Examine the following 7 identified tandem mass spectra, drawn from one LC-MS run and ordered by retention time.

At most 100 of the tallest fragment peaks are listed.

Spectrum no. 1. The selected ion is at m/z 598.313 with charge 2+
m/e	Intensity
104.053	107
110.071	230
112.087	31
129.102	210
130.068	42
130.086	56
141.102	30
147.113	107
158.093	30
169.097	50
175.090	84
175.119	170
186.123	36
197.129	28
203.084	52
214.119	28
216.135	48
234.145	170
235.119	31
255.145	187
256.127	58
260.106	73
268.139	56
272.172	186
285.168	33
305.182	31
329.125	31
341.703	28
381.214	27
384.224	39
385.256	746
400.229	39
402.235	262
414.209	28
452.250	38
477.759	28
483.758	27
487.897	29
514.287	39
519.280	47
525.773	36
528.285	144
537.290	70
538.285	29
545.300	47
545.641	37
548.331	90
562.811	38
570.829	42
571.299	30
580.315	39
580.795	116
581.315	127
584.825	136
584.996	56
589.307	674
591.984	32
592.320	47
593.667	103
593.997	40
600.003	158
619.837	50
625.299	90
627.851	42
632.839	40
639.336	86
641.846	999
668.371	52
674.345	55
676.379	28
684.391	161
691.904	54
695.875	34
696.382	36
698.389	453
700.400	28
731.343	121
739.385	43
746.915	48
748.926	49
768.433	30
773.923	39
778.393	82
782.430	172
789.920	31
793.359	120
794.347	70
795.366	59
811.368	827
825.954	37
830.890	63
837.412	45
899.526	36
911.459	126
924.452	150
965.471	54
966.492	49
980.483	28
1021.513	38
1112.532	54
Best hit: QRENAPDIPR, high
Mods: none
Protein match: Uncharacterized protein (Amuc_0352, B2UMY5)
Observed mass: 1194.611 Da
Residues the ladder does not order: Q1-R2, A5-D7
Annotated peaks:
| m/z | ion |
|---|---|
| 811.37 | b7 |
| 385.26 | y3 |
| 589.31 | p-18^2 |
| 255.15 | y2-17 |
| 272.17 | y2 |
| 175.12 | y1 |
| 924.45 | b8 |
| 911.46 | y8 |
| 793.36 | b7-18 |
| 794.35 | b7-17 |
| 268.14 | b2-17 |
| 668.37 | y6 |
| 1021.51 | b9 |
| 525.77 | y9-17^2 |
| 285.17 | b2 |
| 112.09 | imm. R-17 |
| 158.09 | y1-17 |
| 414.21 | b3 |
Further peaks fit a co-eluting peptide: MAGAPDHFQYHHQPR (3+), giving b2 203.08, b3 260.11, y3 400.23, y4 537.29, y5 674.35, y6 837.41, y7 965.47, y8 1112.53

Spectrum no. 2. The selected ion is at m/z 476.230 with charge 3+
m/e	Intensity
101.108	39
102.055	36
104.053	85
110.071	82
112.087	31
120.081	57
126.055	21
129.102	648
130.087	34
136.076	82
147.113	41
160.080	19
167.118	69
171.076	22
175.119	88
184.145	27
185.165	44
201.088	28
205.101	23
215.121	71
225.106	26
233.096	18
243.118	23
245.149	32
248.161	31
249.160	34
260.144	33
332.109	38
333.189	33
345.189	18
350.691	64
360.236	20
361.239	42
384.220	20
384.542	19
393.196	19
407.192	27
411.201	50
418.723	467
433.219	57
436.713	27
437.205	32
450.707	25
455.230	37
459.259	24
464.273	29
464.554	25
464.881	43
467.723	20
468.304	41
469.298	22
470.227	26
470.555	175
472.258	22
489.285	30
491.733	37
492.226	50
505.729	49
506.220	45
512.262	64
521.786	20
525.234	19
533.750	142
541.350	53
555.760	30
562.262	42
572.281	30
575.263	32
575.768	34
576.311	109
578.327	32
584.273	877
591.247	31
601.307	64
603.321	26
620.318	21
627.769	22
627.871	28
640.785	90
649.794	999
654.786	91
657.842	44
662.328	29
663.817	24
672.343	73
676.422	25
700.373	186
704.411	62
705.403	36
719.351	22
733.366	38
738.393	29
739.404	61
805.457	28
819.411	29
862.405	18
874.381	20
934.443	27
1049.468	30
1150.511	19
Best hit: KMTDDFAERTGR, high
Mods: none
Protein match: methylmalonyl-CoA mutase (Amuc_1983, B2UNS8)
Observed mass: 1425.668 Da
Residues the ladder does not order: A7-E8, T10-G11
Annotated peaks:
| m/z | ion |
|---|---|
| 649.79 | y11^2 |
| 584.27 | y10^2 |
| 418.72 | y7^2 |
| 470.56 | p-17^3 |
| 533.75 | y9^2 |
| 640.79 | y11-18^2 |
| 175.12 | y1 |
| 104.05 | imm. M |
| 672.34 | y6-17 |
| 601.31 | y5-17 |
| 120.08 | imm. F |
| 101.11 | a1 |
| 332.11 | int TDD |
| 102.06 | imm. E |
| 575.77 | y10-18^2 M+1 |
| 333.19 | y3 |
| 260.14 | b2 |
| 245.15 | y4^2 |
| 575.26 | y10-18^2 |
| 591.25 | b5 |
| 112.09 | imm. R-17 |
| 1049.47 | y9-17 |
| 489.29 | y4 |
| 819.41 | y7-17 |
| 201.09 | int AE |
| 934.44 | y8-17 |
| 470.23 | p-18^3 |
| 243.12 | b2-17 |
| 205.10 | int MT-28 |
| 472.26 | y4-17 |
| 467.72 | y8-17^2 |
| 525.23 | y9-17^2 |
| 1150.51 | y10-17 |
| 233.10 | int MT |
| 345.19 | y6^2 |

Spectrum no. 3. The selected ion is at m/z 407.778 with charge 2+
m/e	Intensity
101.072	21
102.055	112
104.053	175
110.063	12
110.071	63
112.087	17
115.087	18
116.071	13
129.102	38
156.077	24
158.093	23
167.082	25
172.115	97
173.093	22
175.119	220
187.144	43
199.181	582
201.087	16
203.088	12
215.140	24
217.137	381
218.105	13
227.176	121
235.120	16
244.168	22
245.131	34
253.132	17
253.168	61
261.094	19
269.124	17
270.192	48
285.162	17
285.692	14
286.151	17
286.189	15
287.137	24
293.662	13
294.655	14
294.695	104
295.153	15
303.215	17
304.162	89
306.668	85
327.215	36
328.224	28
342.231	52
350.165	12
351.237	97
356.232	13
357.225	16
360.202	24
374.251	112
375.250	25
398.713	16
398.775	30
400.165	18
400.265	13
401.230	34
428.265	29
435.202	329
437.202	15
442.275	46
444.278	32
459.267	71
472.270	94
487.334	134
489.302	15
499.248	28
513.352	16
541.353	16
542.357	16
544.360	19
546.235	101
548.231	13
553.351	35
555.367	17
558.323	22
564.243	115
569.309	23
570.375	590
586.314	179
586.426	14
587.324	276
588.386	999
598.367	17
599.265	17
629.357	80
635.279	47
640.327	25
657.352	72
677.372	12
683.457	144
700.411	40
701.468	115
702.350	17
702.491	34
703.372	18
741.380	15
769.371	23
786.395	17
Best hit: LITLAKR, high
Mods: none
Protein match: Large ribosomal subunit protein bL17 (rplQ, B2UL54)
Observed mass: 813.541 Da
Residues the ladder does not order: none
Annotated peaks:
| m/z | ion |
|---|---|
| 588.39 | y5 |
| 570.38 | y5-18 |
| 199.18 | a2 |
| 175.12 | y1 |
| 683.46 | y6-18 |
| 487.33 | y4 |
| 227.18 | b2 |
| 701.47 | y6 |
| 374.25 | y3 |
| 294.70 | y5^2 |
| 351.24 | y6^2 |
| 342.23 | y6-18^2 |
| 187.14 | int IT-28 |
| 398.78 | p-18^2 |
| 328.22 | b3 |
| 215.14 | int IT |
| 158.09 | y1-17 |
| 244.17 | y4^2 |
| 303.22 | y2 |
| 112.09 | imm. R-17 |
| 357.23 | y3-17 |
| 286.19 | y2-17 |
| 285.69 | y5-18^2 |
Further peaks fit a co-eluting peptide: IIQVNAR (2+), giving y3 360.20, y4 459.27, y5 587.32, y6 700.41

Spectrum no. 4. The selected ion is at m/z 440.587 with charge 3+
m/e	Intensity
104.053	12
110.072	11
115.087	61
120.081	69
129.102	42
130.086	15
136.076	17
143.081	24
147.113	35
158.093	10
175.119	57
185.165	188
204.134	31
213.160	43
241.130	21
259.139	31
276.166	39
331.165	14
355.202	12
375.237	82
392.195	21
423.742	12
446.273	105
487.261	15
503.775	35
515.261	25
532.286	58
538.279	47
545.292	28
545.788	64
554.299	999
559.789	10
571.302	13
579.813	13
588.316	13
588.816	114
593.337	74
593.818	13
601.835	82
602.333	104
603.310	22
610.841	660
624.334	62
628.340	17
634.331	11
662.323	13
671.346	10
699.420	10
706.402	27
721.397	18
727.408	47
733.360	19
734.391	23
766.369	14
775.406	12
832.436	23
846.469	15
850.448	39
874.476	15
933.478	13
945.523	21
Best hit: VLTREQFAVTR, high
Mods: none
Protein match: Multifunctional fusion protein (msrB, B2UQK3)
Observed mass: 1318.739 Da
Residues the ladder does not order: none
Annotated peaks:
| m/z | ion |
|---|---|
| 554.30 | y9^2 |
| 610.84 | y10^2 |
| 185.17 | a2 |
| 446.27 | y4 |
| 602.33 | y10-17^2 |
| 375.24 | y3 |
| 601.84 | y10-18^2 |
| 593.34 | y5 |
| 120.08 | imm. F |
| 545.79 | y9-17^2 |
| 175.12 | y1 |
| 727.41 | b6 |
| 213.16 | b2 |
| 276.17 | y2 |
| 850.45 | y7 |
| 503.78 | y8^2 |
| 259.14 | y2-17 |
| 545.29 | y9-18^2 |
| 515.26 | int TREQ |
| 832.44 | y7-18 |
| 945.52 | b8 |
| 721.40 | y6 |
| 874.48 | b7 |
| 355.20 | b6-18^2 |
| 699.42 | a6 |
| 158.09 | y1-17 |

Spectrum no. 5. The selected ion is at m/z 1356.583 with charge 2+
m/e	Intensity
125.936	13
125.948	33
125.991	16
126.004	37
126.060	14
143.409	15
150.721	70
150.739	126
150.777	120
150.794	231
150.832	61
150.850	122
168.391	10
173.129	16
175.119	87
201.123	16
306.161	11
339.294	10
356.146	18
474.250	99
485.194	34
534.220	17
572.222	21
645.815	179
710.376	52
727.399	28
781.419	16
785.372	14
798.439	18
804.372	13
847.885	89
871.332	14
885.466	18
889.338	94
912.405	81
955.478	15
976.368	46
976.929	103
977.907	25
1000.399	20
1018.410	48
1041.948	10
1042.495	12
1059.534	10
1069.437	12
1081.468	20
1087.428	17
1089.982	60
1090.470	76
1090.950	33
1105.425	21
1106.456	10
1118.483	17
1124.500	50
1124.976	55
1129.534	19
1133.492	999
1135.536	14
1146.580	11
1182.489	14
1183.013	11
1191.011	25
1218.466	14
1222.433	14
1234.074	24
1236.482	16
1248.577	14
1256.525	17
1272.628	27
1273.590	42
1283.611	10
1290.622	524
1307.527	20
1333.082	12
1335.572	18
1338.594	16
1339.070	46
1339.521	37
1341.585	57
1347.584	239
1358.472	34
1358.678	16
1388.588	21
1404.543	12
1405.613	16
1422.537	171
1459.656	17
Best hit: SLMDSPEEESMADGSSSSSAPRPAMR, high
Mods: none
Protein match: Uncharacterized protein (Amuc_1910, B2UNK8)
Observed mass: 2711.151 Da
Residues the ladder does not order: S1-L2, P6-E7, G14-S15, P21-R22, P23-A24
Annotated peaks:
| m/z | ion |
|---|---|
| 1133.49 | y22^2 |
| 1290.62 | y13 |
| 1347.58 | p-18^2 |
| 645.82 | y13^2 |
| 1422.54 | b13 |
| 976.93 | y19^2 |
| 474.25 | y4 |
| 847.89 | y17^2 |
| 175.12 | y1 |
| 912.41 | y18^2 |
| 1089.98 | y21^2 |
| 1124.98 | y22-17^2 |
| 710.38 | y6-17 |
| 1124.50 | y22-18^2 |
| 1018.41 | b9 |
| 1273.59 | y13-17 |
| 727.40 | y6 |
| 1272.63 | y13-18 |
| 1191.01 | y23^2 |
| 572.22 | int PEEES |
| 1105.43 | b10 |
| 1000.40 | b9-18 |
| 1081.47 | y21-17^2 |
| 1307.53 | b12 |
| 1129.53 | y11-17 |
| 798.44 | y7 |
| 885.47 | y8 |
| 356.15 | int PEE |
| 1256.53 | y24^2 |
| 1087.43 | b10-18 |
| 534.22 | b5 |
| 1459.66 | y15-17 |
| 173.13 | a2 |
| 201.12 | b2 |
| 781.42 | y7-17 |
| 1236.48 | b11 |
| 955.48 | y9-17 |
| 1218.47 | b11-18 |
| 1182.49 | y23-17^2 |
| 804.37 | y16^2 |
| 1042.50 | y10-17 |
| 1404.54 | b13-18 |
| 306.16 | y2 |
| 1146.58 | y11 |
| 1059.53 | y10 |

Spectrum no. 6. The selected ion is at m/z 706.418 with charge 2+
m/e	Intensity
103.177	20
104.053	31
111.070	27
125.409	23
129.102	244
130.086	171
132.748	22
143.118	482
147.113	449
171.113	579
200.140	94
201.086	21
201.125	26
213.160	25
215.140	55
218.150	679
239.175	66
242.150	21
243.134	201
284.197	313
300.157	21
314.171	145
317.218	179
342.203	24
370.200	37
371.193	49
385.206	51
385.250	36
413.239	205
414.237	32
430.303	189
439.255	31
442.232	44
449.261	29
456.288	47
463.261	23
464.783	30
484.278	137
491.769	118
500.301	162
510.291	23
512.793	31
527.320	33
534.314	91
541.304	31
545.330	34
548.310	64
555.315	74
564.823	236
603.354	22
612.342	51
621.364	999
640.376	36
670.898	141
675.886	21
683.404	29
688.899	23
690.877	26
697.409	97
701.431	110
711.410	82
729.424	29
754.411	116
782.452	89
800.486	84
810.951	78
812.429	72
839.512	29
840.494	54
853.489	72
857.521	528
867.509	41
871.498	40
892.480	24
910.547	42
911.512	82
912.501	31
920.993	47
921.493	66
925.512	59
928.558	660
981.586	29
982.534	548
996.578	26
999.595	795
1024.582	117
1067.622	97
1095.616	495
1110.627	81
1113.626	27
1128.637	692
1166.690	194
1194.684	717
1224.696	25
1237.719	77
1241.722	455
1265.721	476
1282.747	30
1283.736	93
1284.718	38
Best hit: AVLEAAGVRDIVAK, high
Mods: none
Protein match: Small ribosomal subunit protein uS5 (rpsE, B2UQM7)
Observed mass: 1410.821 Da
Residues the ladder does not order: G7-V8
Annotated peaks:
| m/z | ion |
|---|---|
| 621.36 | y12^2 |
| 999.60 | y10 |
| 1194.68 | b12 |
| 1128.64 | y11 |
| 218.15 | y2 |
| 928.56 | y9 |
| 171.11 | b2 |
| 982.53 | b10 |
| 857.52 | y8 |
| 1095.62 | b11 |
| 143.12 | a2 |
| 1265.72 | b13 |
| 1241.72 | y12 |
| 147.11 | y1 |
| 284.20 | b3 |
| 129.10 | y1-18 |
| 564.82 | y11^2 |
| 413.24 | b4 |
| 243.13 | int LE |
| 1166.69 | a12 |
| 430.30 | y4 |
| 317.22 | y3 |
| 130.09 | y1-17 |
| 500.30 | y10^2 |
| 314.17 | int LEA |
| 670.90 | y13^2 |
| 484.28 | b5 |
| 491.77 | b10^2 |
| 701.43 | y6 |
| 1067.62 | a11 |
| 697.41 | p-18^2 |
| 200.14 | y2-18 |
| 711.41 | b8 |
| 1110.63 | y11-18 |
| 1237.72 | a13 |
| 555.32 | b6 |
| 548.31 | b11^2 |
| 215.14 | int LE-28 |
| 840.49 | y8-17 |
| 385.21 | int LEAA |
| 910.55 | y9-18 |
| 867.51 | b9 |
| 545.33 | y5 |
| 527.32 | y5-18 |
| 464.78 | y9^2 |
| 981.59 | y10-18 |
| 839.51 | y8-18 |
| 201.13 | y2-17 |
| 213.16 | int VL |
| 1224.70 | y12-17 |
| 342.20 | int VLE |
| 201.09 | int EA |

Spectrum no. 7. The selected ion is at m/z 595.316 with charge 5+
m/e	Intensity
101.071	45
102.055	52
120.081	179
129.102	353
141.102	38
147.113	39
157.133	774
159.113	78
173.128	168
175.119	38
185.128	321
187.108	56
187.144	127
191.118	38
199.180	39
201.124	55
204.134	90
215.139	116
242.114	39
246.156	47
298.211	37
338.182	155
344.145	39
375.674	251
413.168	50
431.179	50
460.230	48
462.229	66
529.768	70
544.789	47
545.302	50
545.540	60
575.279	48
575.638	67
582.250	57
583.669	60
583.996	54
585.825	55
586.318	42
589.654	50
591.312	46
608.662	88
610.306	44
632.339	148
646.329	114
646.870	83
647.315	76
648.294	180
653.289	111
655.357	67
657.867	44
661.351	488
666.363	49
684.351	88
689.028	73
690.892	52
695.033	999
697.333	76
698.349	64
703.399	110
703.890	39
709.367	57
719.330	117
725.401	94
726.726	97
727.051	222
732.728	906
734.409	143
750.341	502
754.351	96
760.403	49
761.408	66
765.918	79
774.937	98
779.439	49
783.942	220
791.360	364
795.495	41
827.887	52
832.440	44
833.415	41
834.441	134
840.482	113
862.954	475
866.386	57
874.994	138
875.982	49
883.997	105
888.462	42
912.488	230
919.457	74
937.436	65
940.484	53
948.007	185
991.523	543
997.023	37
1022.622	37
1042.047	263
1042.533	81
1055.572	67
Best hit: KLRPHDKYLSAASVISVEDIPAEDYR, fairly high
Mods: none
Protein match: Transcription termination factor Rho (rho, B2UR37)
Observed mass: 2971.544 Da
Residues the ladder does not order: K1-A12, V17-D19, E23-D24
Annotated peaks:
| m/z | ion |
|---|---|
| 991.52 | p^3 |
| 750.34 | y6 |
| 375.67 | y6^2 |
| 783.94 | b14^2 |
| 338.18 | y2 |
| 734.41 | b13^2 |
| 874.99 | b16-18^2 |
| 840.48 | b15^2 |
| 653.29 | y5 |
| 884.00 | b16^2 |
| 774.94 | b14-18^2 |
| 725.40 | b13-18^2 |
| 1055.57 | b19^2 |
| 582.25 | y4 |
| 690.89 | b12^2 |
| 102.06 | imm. E |
| 175.12 | y1 |
Further peaks fit a co-eluting peptide: SIKGTETEKNLLKAFAGESEAR (4+), giving b2 201.12, y2 246.16, y4 462.23, y6 648.29, y7 719.33, y9 937.44

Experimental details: The sample derives from Akkermansia muciniphila ATCC BAA-835. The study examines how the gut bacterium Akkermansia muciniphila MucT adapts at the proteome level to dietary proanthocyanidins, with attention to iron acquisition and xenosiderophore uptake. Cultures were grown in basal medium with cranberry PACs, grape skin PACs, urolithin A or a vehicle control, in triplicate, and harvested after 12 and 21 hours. Sample conditions: strain: MucT (ATCC BAA-835); material: cells; medium: basal medium; treatment: vehicle control; time: 21 h. Peptides were generated by digestion with trypsin. Mass spectrometer: Orbitrap Exploris 480. Fragmentation method: HCD.